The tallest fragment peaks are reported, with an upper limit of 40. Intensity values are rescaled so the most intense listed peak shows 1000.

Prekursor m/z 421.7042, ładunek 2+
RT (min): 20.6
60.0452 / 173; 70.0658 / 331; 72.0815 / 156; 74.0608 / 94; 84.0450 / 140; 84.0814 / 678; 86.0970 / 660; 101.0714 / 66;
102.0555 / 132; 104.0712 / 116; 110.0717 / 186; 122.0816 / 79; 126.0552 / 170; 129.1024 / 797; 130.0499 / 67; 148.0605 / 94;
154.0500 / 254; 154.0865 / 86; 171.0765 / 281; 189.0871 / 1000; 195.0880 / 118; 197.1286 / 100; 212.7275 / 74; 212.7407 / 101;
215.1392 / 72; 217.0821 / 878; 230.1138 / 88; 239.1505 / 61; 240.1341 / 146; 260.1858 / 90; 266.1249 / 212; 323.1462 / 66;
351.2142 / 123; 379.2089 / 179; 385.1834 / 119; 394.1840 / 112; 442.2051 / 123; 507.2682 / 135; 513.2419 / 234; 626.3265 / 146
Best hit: SELAGHQT - 99%
Elemental formula: C34H55N11O14
Precursor mass error: +1.0 ppm
Bond coverage: 4 of 7
Taxon: Homo sapiens
Neutral mass: 841.394 Da
Order not fixed by the main ion series: S1-E2, H6-T8
Labelled peaks:
385.18 → y(3)
442.21 → y(4)
513.24 → y(5)
626.33 → y(6)
217.08 → b(2)
102.06 → y(1)-H2O
230.11 → y(2)-H2O
60.05 → a(1)
189.09 → a(2)
195.09 → int(GH)
266.12 → int(HQ)
323.15 → int(GHQ)
379.21 → int(LAGH)
394.18 → int(AGHQ)
74.06 → imm T
84.05 → imm E-H2O
86.10 → imm L/I
101.07 → imm Q
110.07 → imm H

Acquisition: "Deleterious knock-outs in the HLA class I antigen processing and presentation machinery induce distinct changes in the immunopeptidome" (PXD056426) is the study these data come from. Source organism: Homo sapiens. The sample: strain: HAP1; material: cultured cells; extract: HLA class I immunopeptides (W6/32 immunoprecipitation). Digestion protocol: none (no protease). Fragmentation by HCD; spectra measured on Q Exactive HF.